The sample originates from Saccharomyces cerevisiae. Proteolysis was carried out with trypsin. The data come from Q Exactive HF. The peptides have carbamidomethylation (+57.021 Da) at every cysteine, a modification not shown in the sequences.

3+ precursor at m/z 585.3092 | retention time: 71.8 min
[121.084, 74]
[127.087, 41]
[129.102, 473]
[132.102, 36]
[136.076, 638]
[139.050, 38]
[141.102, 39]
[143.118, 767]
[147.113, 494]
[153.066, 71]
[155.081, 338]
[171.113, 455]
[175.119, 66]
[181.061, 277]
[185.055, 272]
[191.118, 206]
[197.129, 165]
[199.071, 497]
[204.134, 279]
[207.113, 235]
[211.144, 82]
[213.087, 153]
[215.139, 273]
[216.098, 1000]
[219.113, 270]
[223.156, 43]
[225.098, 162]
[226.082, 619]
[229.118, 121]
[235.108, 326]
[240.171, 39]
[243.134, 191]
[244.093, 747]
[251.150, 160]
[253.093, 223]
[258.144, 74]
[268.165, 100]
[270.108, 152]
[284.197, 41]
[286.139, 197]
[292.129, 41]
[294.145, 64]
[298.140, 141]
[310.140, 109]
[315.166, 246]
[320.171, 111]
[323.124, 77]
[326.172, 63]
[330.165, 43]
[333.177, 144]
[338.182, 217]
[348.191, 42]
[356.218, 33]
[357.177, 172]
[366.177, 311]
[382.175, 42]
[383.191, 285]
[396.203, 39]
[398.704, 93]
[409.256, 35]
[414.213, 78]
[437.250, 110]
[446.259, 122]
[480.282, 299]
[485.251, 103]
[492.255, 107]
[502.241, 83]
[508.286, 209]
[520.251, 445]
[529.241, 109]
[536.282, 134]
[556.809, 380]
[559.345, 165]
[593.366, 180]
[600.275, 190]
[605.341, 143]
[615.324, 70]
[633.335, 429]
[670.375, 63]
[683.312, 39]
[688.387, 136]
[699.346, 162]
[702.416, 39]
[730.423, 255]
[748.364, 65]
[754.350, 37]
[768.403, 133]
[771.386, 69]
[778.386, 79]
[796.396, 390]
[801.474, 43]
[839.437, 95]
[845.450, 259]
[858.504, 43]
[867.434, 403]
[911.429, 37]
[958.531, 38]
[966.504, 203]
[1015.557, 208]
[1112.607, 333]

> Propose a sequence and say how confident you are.
NEIGLDPGIDHLYAVK
Est. probability: 0.99

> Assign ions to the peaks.
216.098 a2; 244.093 b2; 136.076 immonium Y; 226.082 b2-18; 147.113 y1; 129.102 y1-18; 520.251 internal PGIDH; 633.335 internal PGIDHL; 556.809 y10(2+); 1112.607 y10; 366.177 internal IDH; 480.282 y4; 383.191 internal GLDP; 845.450 y7; 730.423 y6; 508.286 y9(2+); 1015.557 y9; 286.139 internal GLD; 593.366 y5; 357.177 b3; 270.108 internal DPG; 529.241 internal DHLY; 485.251 internal HLYA; 268.165 internal PGI; 414.213 internal HLY; 326.172 internal LDP; 348.191 internal LYA; 284.197 internal IGL; 958.531 y8

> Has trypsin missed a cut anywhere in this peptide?
Zero missed sites.